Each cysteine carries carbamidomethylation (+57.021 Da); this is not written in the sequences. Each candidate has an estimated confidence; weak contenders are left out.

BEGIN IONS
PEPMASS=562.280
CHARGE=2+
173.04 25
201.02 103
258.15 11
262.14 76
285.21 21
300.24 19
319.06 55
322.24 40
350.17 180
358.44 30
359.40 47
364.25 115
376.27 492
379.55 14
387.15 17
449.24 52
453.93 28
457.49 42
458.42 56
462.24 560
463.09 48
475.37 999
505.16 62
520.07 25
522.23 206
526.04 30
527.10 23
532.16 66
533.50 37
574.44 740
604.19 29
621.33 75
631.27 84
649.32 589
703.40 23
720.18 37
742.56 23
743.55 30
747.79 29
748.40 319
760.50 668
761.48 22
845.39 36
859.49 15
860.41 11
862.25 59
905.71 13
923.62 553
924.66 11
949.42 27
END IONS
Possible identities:
#1 AEYWVVNSR, 99%
Modified residues: none
Backbone bonds with an ion: 7 of 8
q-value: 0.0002
Protein: Teichoic acid poly(glycerol phosphate) polymerase (tagF, P13485)
Residues whose order the peaks leave open: A1-E2
Ions assigned: 262.14 -> y2 +SR, 376.27 -> y3 +N, 475.37 -> y4 +V, 574.44 -> y5 +V, 760.50 -> y6 +W, 923.62 -> y7 +Y, 462.24 -> y7^2, 201.02 -> b2 +AE, 364.25 -> b3 +Y, 649.32 -> b5 +WV, 748.40 -> b6 +V, 949.42 -> b8 +NS, 742.56 -> y6-H2O, 743.55 -> y6-NH3, 631.27 -> b5-H2O, 845.39 -> b7-NH3, 522.23 -> a4, 621.33 -> a5, 761.48 -> y6 iso1, 924.66 -> y7 iso1

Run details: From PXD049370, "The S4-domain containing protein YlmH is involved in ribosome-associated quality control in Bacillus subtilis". Sample species: Bacillus subtilis subsp. subtilis str. 168. Conditions of this sample: strain: 168; material: cells; medium: LB; extract: anti-FLAG affinity pull-down, in-gel tryptic digest. The peptides come from proteins digested with trypsin. Which instrument? Q Exactive Plus. MS2 resolution: low (0.5 m/z tolerance).